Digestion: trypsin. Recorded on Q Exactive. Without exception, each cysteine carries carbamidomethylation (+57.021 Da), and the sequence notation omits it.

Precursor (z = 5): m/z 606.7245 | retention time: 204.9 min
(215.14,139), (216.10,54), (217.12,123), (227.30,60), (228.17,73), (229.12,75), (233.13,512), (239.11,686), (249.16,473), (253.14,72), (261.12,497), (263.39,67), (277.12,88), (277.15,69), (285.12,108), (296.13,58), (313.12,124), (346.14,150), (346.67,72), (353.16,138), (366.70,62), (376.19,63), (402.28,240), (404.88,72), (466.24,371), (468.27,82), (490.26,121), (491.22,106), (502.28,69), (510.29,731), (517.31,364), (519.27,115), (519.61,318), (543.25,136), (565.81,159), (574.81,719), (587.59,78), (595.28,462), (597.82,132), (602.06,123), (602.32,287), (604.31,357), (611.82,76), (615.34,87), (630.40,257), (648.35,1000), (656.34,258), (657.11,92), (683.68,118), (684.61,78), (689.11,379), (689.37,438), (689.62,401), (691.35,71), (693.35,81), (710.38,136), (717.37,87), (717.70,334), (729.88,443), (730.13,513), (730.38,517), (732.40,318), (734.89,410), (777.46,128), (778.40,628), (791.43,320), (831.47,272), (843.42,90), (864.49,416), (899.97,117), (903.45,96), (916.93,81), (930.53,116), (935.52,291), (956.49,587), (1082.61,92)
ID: LYEEEIRVLQSHISDTSVVVKLDNSR
Conf.: strong
Mods: none; Formula: C131H217N37O45; Calculated mass: 3028.5829 Da; Explained intensity: 11%; Bond coverage: 8 of 25; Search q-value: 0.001; Measured neutral mass: 3028.586 Da; Residues the ladder does not order: L1-Y2, E3-I13, S14-V18, N24-R26
Explained peaks: 249.16 (a2+), 277.15 (b2+), 366.70 (y6++), 376.19 (y3+), 491.22 (y4+), 604.31 (y5+), 710.38 (y13++), 732.40 (y6+), 831.47 (y7+), 930.53 (y8+)